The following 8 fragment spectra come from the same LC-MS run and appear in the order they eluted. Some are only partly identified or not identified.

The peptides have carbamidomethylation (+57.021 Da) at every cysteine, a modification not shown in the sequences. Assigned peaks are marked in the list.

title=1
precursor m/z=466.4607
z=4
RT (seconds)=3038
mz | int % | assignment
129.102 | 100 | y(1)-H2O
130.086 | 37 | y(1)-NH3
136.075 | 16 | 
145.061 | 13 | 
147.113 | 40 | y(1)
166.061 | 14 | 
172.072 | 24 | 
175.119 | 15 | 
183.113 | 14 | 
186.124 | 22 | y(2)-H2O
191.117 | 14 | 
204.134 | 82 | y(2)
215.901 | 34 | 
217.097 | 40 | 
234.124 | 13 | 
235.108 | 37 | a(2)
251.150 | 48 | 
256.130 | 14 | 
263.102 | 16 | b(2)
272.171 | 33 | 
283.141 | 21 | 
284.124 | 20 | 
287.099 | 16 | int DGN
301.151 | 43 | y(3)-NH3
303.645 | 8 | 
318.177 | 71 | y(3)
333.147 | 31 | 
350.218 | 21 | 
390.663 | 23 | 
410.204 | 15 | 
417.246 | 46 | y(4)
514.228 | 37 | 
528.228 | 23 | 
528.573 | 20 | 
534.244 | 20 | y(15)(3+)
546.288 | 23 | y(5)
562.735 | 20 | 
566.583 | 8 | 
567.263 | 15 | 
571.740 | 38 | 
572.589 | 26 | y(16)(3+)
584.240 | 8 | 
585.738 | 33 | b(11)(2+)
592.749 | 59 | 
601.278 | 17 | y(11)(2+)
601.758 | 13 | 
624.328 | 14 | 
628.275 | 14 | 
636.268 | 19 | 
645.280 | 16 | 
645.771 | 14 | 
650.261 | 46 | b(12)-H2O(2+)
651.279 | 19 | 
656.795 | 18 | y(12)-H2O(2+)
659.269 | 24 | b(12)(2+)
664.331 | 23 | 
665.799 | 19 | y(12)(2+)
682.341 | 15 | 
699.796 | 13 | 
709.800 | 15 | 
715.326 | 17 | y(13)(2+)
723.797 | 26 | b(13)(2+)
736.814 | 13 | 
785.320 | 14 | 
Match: FDGNVEVKEGGFEVNGK + a calcium ion in place of two protons (+37.947 Da) (site open) (confidence 90%)

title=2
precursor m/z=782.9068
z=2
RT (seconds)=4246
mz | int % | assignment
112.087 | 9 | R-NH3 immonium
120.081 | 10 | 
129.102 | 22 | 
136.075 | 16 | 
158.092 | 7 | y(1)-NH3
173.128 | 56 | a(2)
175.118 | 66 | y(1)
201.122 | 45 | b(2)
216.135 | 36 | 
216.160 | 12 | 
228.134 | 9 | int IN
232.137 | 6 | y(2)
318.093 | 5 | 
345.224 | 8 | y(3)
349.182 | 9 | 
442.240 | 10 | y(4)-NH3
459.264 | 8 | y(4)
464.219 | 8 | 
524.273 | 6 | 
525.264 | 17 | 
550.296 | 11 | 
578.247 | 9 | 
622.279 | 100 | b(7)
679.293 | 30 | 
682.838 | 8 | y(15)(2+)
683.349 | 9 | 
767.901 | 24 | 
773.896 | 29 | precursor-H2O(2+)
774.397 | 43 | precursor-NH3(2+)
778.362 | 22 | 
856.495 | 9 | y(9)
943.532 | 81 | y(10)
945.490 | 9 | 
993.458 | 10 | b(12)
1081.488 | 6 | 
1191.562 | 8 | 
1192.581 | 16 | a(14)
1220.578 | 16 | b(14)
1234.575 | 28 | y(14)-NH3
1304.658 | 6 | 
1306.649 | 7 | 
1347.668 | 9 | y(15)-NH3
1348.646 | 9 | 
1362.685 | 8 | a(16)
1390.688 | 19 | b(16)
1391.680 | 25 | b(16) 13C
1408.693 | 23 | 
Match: SIIGGGDSAAAAINLGR and a sodium ion in place of a proton (+21.982 Da), position not fixed by the fragments (confidence 90%)

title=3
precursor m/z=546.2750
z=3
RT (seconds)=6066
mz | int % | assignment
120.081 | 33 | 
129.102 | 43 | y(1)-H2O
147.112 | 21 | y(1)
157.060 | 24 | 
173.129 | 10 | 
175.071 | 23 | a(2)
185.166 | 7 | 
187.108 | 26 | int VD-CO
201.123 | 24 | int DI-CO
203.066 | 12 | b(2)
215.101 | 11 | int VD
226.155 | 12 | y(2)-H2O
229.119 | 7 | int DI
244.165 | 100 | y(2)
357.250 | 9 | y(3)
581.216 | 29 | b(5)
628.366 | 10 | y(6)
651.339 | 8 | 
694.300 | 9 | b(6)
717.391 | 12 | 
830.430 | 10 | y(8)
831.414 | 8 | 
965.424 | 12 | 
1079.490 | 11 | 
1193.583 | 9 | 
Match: SDIQDLLDSGVDIPK and a sodium ion in place of a proton (+21.982 Da), position not fixed by the fragments (confidence 90%)

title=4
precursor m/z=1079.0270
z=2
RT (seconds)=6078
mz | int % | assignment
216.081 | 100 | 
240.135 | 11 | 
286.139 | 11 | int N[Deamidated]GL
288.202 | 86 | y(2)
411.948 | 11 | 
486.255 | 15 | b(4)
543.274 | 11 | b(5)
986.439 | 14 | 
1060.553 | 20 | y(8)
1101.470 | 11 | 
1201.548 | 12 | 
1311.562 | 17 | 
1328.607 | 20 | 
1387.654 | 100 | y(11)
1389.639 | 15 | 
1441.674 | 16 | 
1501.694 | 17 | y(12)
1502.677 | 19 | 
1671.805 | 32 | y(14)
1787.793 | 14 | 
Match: IKEN[Deamidated]GLNPDDYAFYLDLR (confidence 90%)
Intensity explained: 53% | Order not shown by the fragments: I1-N4, P8-D10, Y11-D16, L17-R18

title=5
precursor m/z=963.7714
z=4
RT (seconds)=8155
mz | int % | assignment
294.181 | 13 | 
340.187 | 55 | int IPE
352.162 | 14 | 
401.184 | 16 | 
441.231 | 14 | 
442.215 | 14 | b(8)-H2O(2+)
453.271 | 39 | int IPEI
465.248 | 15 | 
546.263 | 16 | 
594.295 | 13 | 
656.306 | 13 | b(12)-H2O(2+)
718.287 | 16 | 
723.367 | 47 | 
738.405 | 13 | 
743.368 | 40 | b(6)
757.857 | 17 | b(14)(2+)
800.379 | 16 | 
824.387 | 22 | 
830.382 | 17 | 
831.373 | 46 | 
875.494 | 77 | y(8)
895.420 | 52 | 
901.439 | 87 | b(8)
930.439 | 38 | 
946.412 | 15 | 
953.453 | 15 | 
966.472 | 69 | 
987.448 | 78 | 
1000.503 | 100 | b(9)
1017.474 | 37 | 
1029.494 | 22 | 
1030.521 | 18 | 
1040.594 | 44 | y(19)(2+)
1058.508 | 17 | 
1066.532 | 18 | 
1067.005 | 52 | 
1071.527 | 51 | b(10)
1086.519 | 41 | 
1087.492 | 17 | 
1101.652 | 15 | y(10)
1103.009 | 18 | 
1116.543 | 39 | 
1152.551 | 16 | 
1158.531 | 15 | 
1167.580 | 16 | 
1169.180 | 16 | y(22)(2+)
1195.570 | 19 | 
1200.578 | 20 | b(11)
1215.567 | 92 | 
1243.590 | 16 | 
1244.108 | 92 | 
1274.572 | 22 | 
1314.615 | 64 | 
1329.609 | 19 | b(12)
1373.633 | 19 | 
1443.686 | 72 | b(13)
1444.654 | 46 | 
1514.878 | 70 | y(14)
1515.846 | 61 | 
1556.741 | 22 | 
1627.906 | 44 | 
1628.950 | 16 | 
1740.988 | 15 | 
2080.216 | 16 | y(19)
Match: RTENIESAVAEENASGIPEIIIGDLQILPDAFVAKK via the M+1 peak (confidence 80%); else RTENIESAVAEEN[Deamidated]ASGIPEIIIGDLQILPDAFVAKK (confidence 5%)
A deamidated peptide is hard to tell from a heavier isotope of the unmodified one.

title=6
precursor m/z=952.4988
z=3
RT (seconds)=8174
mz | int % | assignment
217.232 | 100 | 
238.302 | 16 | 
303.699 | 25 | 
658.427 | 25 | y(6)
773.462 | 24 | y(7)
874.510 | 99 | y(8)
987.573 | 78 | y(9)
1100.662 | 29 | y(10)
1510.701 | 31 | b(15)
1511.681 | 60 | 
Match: NGPLAGLVTVNDDEDIMIITDTGVIIR via the M+1 peak (confidence 40%); else N[Deamidated]GPLAGLVTVNDDEDIMIITDTGVIIR (confidence 15%)
A deamidated peptide is hard to tell from a heavier isotope of the unmodified one.

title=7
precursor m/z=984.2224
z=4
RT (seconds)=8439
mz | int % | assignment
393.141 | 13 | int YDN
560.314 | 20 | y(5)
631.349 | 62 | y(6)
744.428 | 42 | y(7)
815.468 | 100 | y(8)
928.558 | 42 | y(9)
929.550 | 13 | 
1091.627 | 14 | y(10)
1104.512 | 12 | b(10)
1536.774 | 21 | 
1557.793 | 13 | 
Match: QETSIPDVYAIGDCATVYDNAINDTNYIALASNALR via the M+2 peak (confidence 30%); else QETSIPDVYAIGDCATVYDNAIN[Deamidated]DTNYIALASNALR via the M+1 peak (confidence 15%); else QETSIPDVYAIGDCATVYDNAINDTN[Deamidated]YIALASNALR via the M+1 peak (confidence 10%)
A deamidated peptide is hard to tell from a heavier isotope of the unmodified one.

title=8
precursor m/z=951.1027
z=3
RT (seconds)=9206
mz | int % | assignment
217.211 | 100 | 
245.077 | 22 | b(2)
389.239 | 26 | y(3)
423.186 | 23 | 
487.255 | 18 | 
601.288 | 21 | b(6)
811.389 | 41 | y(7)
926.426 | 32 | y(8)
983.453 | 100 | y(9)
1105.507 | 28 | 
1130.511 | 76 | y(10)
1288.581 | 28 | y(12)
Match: EDLTAAFESASQEALSAFGN[Deamidated]GAMYLEK (confidence 90%)
Intensity explained: 67% | Order not shown by the fragments: E1-D2, L3-A6, F7-L15, S16-A17, G21-Y24, L25-K27

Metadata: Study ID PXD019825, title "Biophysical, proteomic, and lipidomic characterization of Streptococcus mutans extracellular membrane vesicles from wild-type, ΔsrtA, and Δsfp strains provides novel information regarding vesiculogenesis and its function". The sample was obtained from Streptococcus mutans serotype C. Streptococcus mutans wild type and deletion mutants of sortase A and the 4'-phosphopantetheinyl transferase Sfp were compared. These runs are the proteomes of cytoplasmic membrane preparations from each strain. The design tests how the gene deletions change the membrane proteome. Conditions of this sample: material: cytoplasmic membrane; medium: Terleckyj defined medium; genotype: srtA deletion. The digesting enzyme was trypsin. Instrument used: Q Exactive HF.